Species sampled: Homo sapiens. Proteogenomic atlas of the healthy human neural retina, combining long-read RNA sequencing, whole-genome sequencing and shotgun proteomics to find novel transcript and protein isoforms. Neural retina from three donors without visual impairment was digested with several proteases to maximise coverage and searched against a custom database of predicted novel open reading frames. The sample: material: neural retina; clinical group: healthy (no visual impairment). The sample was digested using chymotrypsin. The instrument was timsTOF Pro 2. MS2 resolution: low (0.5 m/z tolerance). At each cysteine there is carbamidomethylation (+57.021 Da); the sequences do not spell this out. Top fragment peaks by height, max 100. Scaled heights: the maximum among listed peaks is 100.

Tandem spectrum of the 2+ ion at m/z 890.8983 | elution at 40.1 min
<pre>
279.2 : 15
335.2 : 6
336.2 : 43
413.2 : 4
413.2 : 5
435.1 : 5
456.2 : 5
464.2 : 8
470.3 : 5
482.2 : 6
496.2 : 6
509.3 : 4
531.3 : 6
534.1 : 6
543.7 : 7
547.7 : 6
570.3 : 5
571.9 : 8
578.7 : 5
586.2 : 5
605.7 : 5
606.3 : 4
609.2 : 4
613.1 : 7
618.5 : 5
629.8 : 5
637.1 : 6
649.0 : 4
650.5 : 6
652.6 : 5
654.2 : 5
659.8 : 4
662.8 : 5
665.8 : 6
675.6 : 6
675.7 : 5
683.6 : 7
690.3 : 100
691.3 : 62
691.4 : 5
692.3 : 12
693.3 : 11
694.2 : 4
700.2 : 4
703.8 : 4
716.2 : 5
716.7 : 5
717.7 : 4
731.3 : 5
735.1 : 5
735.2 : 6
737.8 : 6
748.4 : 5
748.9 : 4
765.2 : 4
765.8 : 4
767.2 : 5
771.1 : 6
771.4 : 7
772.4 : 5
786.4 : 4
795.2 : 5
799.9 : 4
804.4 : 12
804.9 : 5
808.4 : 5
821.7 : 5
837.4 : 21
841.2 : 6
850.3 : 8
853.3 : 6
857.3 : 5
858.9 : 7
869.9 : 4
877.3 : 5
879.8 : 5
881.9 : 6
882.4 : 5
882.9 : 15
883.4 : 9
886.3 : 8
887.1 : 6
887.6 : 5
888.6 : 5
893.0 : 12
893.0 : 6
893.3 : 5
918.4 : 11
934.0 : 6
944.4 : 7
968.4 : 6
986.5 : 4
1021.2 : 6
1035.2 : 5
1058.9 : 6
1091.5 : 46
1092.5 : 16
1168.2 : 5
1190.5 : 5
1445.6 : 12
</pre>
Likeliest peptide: (ac)-MKPAVDEMFPEGAGPY [very high, 99%]
Chemical formula: C80H117N17O25S2
Intensity explained: 34%
Source protein: COP9 signalosome complex subunit 9 (COPS9, Q8WXC6)
Position in protein: 1-16
Ions assigned:
279.2  y2
336.2  y3
464.2  y5
690.3  y7
837.4  y8
968.4  y9
804.4  y15^2+
470.3  b4
944.4  b8
1091.5  b9
1445.6  b13
1092.5  b9 M+1